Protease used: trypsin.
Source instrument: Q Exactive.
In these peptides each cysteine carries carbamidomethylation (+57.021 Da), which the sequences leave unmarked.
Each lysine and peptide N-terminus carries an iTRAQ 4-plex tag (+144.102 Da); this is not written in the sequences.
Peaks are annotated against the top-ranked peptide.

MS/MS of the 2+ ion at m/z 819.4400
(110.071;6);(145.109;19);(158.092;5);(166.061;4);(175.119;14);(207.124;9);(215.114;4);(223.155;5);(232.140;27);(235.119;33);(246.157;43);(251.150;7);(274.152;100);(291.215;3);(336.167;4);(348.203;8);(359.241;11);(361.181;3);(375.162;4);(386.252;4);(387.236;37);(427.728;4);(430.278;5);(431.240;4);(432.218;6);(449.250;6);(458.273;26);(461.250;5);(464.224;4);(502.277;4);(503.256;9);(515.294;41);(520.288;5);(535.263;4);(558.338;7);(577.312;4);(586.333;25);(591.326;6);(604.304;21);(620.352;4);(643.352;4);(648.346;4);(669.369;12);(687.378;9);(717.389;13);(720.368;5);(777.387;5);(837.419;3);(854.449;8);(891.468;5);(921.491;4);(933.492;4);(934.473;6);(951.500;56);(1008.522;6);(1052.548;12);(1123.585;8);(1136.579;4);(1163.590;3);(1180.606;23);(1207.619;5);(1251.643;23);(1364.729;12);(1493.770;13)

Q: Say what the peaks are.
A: 175.119 y1 +R, 232.140 y2 +G, 361.181 y3 +E, 432.218 y4 +A, 503.256 y5 +A, 604.304 y6 +T, 717.389 y7 +I, 854.449 y8 +H, 427.728 y8++, 951.500 y9 +P, 1052.548 y10 +T, 1123.585 y11 +A, 1180.606 y12 +G, 1251.643 y13 +A, 1364.729 y14 +I, 274.152 b1 +E, 387.236 b2 +I, 458.273 b3 +A, 515.294 b4 +G, 586.333 b5 +A, 687.378 b6 +T, 921.491 b8 +PH, 461.250 b8++, 158.092 y1-NH3, 215.114 y2-NH3, 837.419 y8-NH3, 933.492 y9-H2O, 934.473 y9-NH3, 1163.590 y12-NH3, 669.369 b6-H2O, 246.157 a1, 359.241 a2, 430.278 a3, 558.338 a5, 207.124 internal PH-CO, 223.155 internal HI-CO, 235.119 internal PH, 251.150 internal HI, 336.167 internal TPH, 348.203 internal PHI, 449.250 internal TPHI, 520.288 internal PHITA, 591.326 internal PHITAA, 110.071 imm H, 145.109 tag ion

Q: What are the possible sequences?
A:
1. EIAGATPHITAAEGR (prob. 0.99)

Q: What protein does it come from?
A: MICOS complex subunit Mic60 (Immt, Q8CAQ8), residues 315 to 329.

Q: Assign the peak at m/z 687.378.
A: m/z 687.378 corresponds to b6, i.e. the first 6 residues (EIAGAT), charge 1+.

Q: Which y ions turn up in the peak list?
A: y1, y2, y3, y4, y5, y6, y7, y8, y9, y10, y11, y12, y13 and y14.

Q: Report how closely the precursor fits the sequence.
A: Calc. m/z 819.4400, error 0.0 ppm.